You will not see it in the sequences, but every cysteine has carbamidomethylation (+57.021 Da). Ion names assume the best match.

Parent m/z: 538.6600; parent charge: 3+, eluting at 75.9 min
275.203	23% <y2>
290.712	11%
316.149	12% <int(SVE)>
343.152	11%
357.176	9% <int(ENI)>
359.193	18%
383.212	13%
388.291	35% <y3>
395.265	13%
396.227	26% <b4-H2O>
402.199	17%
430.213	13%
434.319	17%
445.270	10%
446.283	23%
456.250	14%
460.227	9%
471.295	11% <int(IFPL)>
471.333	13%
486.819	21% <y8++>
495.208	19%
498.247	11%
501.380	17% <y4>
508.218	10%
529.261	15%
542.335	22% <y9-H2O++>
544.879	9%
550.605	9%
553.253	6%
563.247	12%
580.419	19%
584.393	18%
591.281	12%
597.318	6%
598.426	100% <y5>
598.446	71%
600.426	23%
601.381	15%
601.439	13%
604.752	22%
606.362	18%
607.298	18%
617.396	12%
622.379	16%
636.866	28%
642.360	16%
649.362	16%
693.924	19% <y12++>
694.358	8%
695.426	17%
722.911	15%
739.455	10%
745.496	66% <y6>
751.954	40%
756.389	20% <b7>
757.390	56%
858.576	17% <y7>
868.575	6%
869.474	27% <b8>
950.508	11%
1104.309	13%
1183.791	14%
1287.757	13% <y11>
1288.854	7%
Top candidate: INVSVENIFPLIKK, 99%
Mods: none
Chemical formula: C76H128N18O20
Theoretical neutral mass: 1612.9552 Da
Bonds covered: 9 of 13
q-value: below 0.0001
Residues whose order the peaks leave open: I1-N2, S4-E6

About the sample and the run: Source species: Flavobacterium johnsoniae. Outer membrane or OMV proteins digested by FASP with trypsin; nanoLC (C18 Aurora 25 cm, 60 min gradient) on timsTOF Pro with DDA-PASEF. Conditions of this sample: medium: CYE medium. The sample was digested using trypsin. Instrument: timsTOF Pro.